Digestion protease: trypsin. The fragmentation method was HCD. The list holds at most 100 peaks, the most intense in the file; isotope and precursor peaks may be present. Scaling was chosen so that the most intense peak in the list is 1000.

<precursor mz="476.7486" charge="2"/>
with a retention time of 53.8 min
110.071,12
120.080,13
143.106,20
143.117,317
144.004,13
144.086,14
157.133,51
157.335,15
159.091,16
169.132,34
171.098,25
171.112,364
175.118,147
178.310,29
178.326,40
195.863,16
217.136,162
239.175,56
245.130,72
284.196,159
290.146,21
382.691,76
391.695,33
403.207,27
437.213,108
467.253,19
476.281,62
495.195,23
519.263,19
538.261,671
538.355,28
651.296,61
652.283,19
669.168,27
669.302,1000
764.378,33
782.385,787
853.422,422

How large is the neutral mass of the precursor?
The m/z less the proton mass (1.00728), all multiplied by 2, is 951.483 Da.

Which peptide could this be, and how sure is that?
VAIMTFDR
Match probability: 0.99
Could also be: none

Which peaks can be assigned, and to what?
y1 at 175.12 | y2 at 290.15 | y3 at 437.21 | y4 at 538.26 | y5 at 669.30 | y6 at 782.39 | y6^2 at 391.70 | y7 at 853.42 | b2 at 171.11 | b3 at 284.20 | y5-H2O at 651.30 | y6-H2O at 764.38 | y6-H2O^2 at 382.69 | a2 at 143.12 | int. IM-CO at 217.14 | int. IM at 245.13 | F immonium at 120.08